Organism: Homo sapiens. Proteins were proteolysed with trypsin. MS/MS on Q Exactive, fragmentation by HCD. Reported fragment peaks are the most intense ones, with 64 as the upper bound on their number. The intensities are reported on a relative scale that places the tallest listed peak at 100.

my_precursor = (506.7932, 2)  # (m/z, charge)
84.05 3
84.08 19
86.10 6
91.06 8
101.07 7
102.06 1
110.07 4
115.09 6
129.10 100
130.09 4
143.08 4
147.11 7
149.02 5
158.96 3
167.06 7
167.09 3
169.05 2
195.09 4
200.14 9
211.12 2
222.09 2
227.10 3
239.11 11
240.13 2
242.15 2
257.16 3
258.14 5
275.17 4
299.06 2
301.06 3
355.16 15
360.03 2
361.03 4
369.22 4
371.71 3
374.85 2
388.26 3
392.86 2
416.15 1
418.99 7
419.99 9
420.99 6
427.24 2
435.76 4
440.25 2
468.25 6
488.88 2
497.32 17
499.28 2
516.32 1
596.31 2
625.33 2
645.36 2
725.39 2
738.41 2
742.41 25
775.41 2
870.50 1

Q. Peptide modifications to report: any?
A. Modifications to report: none.

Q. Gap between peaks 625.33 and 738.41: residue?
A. That is a gap of 113.08, so it matches leucine or isoleucine (L/I) (residue mass 113.08).

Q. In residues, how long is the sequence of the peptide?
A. Peptide length = 9 residues.

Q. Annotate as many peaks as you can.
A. {"147.11": "y_1", "275.17": "y_2", "388.26": "y_3", "516.32": "y_4", "645.36": "y_5", "742.41": "y_6", "371.71": "y_6++", "870.50": "y_7", "435.76": "y_7++", "143.08": "b_2", "625.33": "b_6", "738.41": "b_7", "129.10": "y_1-H2O", "130.09": "y_1-NH3", "257.16": "y_2-H2O", "258.14": "y_2-NH3", "499.28": "y_4-NH3", "725.39": "y_6-NH3", "427.24": "y_7-NH3++", "240.13": "b_5-H2O++", "115.09": "a_2", "355.16": "internal PEQ", "468.25": "internal PEQI", "84.05": "immonium E-H2O", "84.08": "immonium K-NH3", "86.10": "immonium L/I", "101.07": "immonium Q", "102.06": "immonium E"}

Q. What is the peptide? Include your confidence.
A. {"AAKPEQIQK": 0.99}

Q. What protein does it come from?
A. Serine/threonine-protein kinase VRK1 (VRK1, Q99986), residues 90 to 98.

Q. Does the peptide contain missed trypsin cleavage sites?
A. It has none.